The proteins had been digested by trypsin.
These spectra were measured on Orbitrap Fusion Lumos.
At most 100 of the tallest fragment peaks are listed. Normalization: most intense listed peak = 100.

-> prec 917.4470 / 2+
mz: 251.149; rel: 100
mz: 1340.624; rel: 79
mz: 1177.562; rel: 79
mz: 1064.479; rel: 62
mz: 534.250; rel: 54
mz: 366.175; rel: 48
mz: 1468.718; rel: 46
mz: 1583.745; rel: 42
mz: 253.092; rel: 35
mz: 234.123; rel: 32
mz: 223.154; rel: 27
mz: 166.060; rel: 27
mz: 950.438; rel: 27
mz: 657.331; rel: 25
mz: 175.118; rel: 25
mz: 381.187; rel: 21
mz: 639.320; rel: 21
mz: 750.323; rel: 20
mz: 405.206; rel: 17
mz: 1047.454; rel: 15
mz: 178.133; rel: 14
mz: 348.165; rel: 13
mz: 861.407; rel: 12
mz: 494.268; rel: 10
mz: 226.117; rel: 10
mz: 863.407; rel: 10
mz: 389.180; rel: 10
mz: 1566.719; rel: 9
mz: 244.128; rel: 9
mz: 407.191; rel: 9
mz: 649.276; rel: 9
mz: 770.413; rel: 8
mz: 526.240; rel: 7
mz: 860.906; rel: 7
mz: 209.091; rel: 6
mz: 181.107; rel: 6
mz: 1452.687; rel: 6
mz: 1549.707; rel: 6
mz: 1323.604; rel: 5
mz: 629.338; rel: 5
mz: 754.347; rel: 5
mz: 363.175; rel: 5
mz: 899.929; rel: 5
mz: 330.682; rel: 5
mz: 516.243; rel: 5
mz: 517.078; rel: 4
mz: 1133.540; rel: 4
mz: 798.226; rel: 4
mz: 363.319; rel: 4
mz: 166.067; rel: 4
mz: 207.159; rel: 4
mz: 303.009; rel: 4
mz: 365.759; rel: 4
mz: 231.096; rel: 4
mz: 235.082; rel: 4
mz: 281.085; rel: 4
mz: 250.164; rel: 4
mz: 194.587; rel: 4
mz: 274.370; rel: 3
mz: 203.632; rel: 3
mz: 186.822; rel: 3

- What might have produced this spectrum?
  LHDKYLNSITDETER (confident, 99%)

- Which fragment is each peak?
  175.118 [y1], 223.154 [a2], 231.096 [internal-ET], 244.128 [internal-DK], 251.149 [b2], 253.092 [internal-HD], 348.165 [b3-H2O], 366.175 [b3], 381.187 [internal-HDK], 405.206 [y3], 407.191 [internal-DKY], 494.268 [b4], 516.243 [y4-H2O], 534.250 [y4], 629.338 [a5], 639.320 [b5-H2O], 649.276 [y5], 657.331 [b5], 750.323 [y6], 770.413 [b6], 860.906 [y14++], 861.407 [y14++ isotope], 863.407 [y7], 950.438 [y8], 1047.454 [y9-NH3], 1064.479 [y9], 1177.562 [y10], 1323.604 [y11-NH3], 1340.624 [y11], 1468.718 [y12], 1566.719 [y13-NH3], 1583.745 [y13]

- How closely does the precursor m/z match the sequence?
  Expected m/z 917.4525; deviation -6.0 ppm.

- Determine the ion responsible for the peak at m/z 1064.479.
  m/z 1064.479 is assigned as y9, that is, the last 9 residues (NSITDETER), charge 1+.

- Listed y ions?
  y1, y3, y4, y5, y6, y7, y8, y9, y10, y11, y12, y13 and y14.

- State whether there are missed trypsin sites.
  1 missed, following K4.